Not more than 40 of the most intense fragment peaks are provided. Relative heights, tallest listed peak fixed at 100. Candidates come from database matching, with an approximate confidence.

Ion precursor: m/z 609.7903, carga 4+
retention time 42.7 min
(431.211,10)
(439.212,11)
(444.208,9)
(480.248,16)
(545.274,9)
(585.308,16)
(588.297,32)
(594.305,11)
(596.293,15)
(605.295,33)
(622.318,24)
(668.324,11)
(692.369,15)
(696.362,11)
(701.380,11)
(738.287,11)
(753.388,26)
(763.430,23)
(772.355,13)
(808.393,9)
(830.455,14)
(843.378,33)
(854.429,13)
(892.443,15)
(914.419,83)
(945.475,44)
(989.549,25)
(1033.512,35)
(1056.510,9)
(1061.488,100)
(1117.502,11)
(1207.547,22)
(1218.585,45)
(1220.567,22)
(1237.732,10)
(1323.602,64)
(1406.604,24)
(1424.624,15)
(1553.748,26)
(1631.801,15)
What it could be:
- HRHPDEAAFFDTASTGKTFPGF, strong, 90%
Molecular formula: C111H154N30O33; Monoisotopic mass: 2435.1295 Da; Intensity explained: 45%; Source protein: Fibrinogen alpha chain (FGA, P02671); Measured neutral mass: 2435.132 Da; Order not shown by the fragments: H1-H3, P4-E6, F10-D11, A13-S14, K17-F22
Explained peaks: 696.362 [y6], 753.388 [y7], 854.429 [y8], 431.211 [b3], 772.355 [b6], 843.378 [b7], 914.419 [b8], 1061.488 [b9], 1323.602 [b11], 1424.624 [b12], 1406.604 [b12-H2O], 605.295 [p-H2O++++]

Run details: The sample originates from Homo sapiens. Sample details: material: pleural effusion cells; clinical group: epithelioid malignant pleural mesothelioma; extract: HLA class I peptides (W6/32 immunoprecipitation). No protease was used to prepare these peptides. The instrument used was Bruker Daltonics timsTOF series.